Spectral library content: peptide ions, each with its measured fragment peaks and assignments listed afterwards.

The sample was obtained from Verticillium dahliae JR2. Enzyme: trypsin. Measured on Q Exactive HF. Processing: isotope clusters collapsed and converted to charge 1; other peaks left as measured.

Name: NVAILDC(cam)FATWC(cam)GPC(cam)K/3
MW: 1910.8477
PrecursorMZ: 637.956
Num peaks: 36
132.081 5
133.043 9 imm(C(cam))
141.102 17
147.112 6 y1
157.134 11 internal-AI-CO
159.092 34 imm(W)
169.098 19
182.450 5
185.128 19 internal-AI
186.124 100 a2
214.119 61 b2
257.160 5 a3
258.092 8 internal-PC(cam)
260.138 5
280.113 8
285.156 60 b3
307.143 9 y2
315.111 11 internal-C(cam)GP
389.147 9 internal-LDC(cam)
398.239 26 b4
404.198 47 y3
423.135 5 internal-DC(cam)F
461.219 72 y4
603.242 4
614.316 5
621.246 71 y5
786.383 8 b7
807.327 54 y6
858.681 5
908.377 93 y7
961.401 16 y8-H2O
979.405 67 y8
1108.466 6 y9-H2O
1126.478 5 y9
1338.498 12
1401.525 7 y11
Estimated probability: 0.99

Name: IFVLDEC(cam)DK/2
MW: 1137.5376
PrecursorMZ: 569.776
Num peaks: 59
84.045 3 imm(E-H2O)
84.081 4 imm(K-NH3)
86.097 85 imm(L/I)
115.940 2
120.081 67 imm(F)
129.103 12 y1-H2O
130.086 2 y1-NH3
133.043 2 imm(C(cam))
136.076 14
147.113 6 y1
160.244 1
169.098 2
169.222 2
172.072 2
173.129 16
175.119 3
185.165 7 internal-VL-CO
201.123 13 internal-LD-CO
213.160 5 internal-VL
219.150 12 internal-FV-CO
222.479 2
226.119 3
229.116 5 internal-LD
233.165 100 a2
245.077 6 internal-DE
245.369 2
247.144 6 internal-FV
257.161 7
261.160 70 b2
262.139 8 y2
276.064 6 internal-C(cam)D
287.176 2
290.078 2
328.185 2 internal-VLD
344.146 2
358.159 9 internal-LDE
360.227 14 b3
405.105 6 internal-DEC(cam)
422.170 25 y3
484.279 2
512.785 3
520.131 2 internal-DEC(cam)D
520.364 2
533.201 9 y4-H2O
549.312 3
551.212 24 y4
632.314 2
633.216 3
652.405 2
666.241 43 y5
686.370 8
721.800 2
740.374 8
761.311 2 y6-H2O
779.326 64 y6
781.310 3
853.454 7
878.395 89 y7
1025.467 23 y8
Estimated probability: 0.99

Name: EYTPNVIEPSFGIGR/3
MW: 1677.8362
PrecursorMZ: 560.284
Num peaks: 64
117.092 2
120.081 9 imm(F)
125.059 6
129.055 2
129.103 2
131.071 6
133.086 33
136.076 6 imm(Y)
137.060 2
143.118 7
151.098 2
155.071 12
157.097 3 internal-PS-CO
173.081 2
175.097 2
175.119 7 y1
177.112 14
184.109 2 internal-PN-CO
185.092 3 internal-PS
185.164 2
199.097 7
199.181 2
212.103 26 internal-PN
222.416 3
232.141 3 y2
239.149 2
243.126 2
247.108 5
261.133 15
265.117 7 a2
275.103 2 b2-H2O
283.177 5
287.147 2
294.123 2
305.160 12
310.175 3
311.172 19 internal-PNV
345.223 2 y3
349.187 3
376.150 3 b3-H2O
384.225 2
394.210 2
402.247 18 y4
411.227 2
412.219 3 internal-TPNV
424.253 3 internal-PNVI
440.212 2
499.276 2
543.303 21
549.313 15 y5
553.299 2 internal-PNVIE
569.235 2
605.255 3 b5
636.349 24 y6
686.314 16 b6-H2O
704.323 8 b6
715.385 5 y7-H2O
733.259 2
733.401 100 y7
817.397 5 b7
844.425 5 y8-H2O
862.442 22 y8
975.529 8 y9
1334.489 6
Estimated probability: 0.99

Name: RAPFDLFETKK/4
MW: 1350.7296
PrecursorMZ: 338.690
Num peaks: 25
112.087 3 imm(R-NH3)
120.081 57 imm(F)
129.103 34 y1-H2O
141.103 4
147.113 6 y1
200.152 24 a2
201.124 51 internal-DL-CO
206.748 3
211.122 3
212.142 3
228.146 100 b2
229.118 4 internal-DL
230.150 12 internal-TK
233.165 5
275.207 4 y2
321.118 5
325.199 6 b3
376.256 6 y3
444.272 4 a4
472.266 7 b4
483.224 3
487.289 4 y4-H2O
505.295 19 y4
587.302 6
652.366 34 y5
Estimated probability: 0.99

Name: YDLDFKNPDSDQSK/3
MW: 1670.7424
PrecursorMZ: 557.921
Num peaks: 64
119.050 11
120.082 10 imm(F)
129.103 53 y1-H2O
130.087 3 y1-NH3
136.076 100 imm(Y)
147.044 2
147.113 11 y1
155.082 2
157.134 5
183.112 3
185.129 5
198.124 2
201.123 16 internal-DL-CO
202.181 5
207.113 9
222.645 3
226.118 5
227.068 2
229.119 10 internal-DL
233.092 20
234.145 8 y2
235.108 6
251.103 27 a2
271.141 2
276.172 14 internal-FK
279.098 27 b2
299.140 2
344.145 15 internal-DLD
344.193 6 y3-H2O
345.178 6 y3-NH3
362.204 7 y3
373.186 2
375.234 3
388.674 3 y7++
390.211 8 internal-FKN
415.146 2 internal-PDSD
427.739 3
477.227 2 y4
488.213 3
504.276 9
564.263 23 y5
583.276 3 y10++
601.301 6
606.347 5
617.359 3
618.327 8
640.777 2
679.290 10 y6
697.344 2
718.413 3
733.353 2
754.847 2 y13++
758.329 3 y7-H2O
769.408 3
775.430 10
776.341 82 y7
872.462 7
872.486 18
873.367 3 y8-NH3
890.384 38 y8
932.470 8
986.441 6
1018.478 13 y9
1349.216 3
Estimated probability: 0.99